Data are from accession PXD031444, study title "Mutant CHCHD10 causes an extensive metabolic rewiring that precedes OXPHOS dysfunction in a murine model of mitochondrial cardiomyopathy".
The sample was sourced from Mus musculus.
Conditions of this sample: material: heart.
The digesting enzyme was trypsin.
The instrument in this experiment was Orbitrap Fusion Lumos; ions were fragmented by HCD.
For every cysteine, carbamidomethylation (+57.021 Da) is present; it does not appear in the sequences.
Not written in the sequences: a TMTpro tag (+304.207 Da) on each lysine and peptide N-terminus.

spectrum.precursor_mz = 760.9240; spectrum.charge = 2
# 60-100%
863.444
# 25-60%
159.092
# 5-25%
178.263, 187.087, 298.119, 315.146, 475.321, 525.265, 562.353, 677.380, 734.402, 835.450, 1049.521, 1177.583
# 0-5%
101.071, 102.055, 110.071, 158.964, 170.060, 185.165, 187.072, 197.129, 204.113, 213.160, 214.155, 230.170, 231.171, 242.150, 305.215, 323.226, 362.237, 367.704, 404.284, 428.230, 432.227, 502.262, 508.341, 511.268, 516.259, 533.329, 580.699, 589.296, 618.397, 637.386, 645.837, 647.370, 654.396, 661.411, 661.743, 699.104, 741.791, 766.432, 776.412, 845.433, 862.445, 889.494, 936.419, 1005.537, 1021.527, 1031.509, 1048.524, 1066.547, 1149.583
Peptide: GLSDGEWQLVL (prob. 0.90)
Mods: only the fixed ones
Error: +8.4 ppm
From protein: Myoglobin (Mb, P04247)
Residues: 2-12
Cleavage: one end was not made by the enzyme
Stretches of unproven order: V10-L11
Fragment annotation: 101.07 (immonium Q) | 102.06 (immonium E) | 159.09 (immonium W) | 187.07 (int(GE)) | 213.16 (y2-H2O) | 214.16 (int(QL-CO)) | 231.17 (y2) | 242.15 (int(QL)) | 305.22 (intact tag) | 315.15 (int(WQ)) | 362.24 (b1) | 428.23 (int(WQL)) | 475.32 (b2) | 562.35 (b3) | 677.38 (b4) | 734.40 (b5) | 835.45 (a6) | 845.43 (b6-H2O) | 863.44 (b6) | 1021.53 (a7) | 1031.51 (b7-H2O) | 1049.52 (b7) | 1149.58 (a8) | 1177.58 (b8)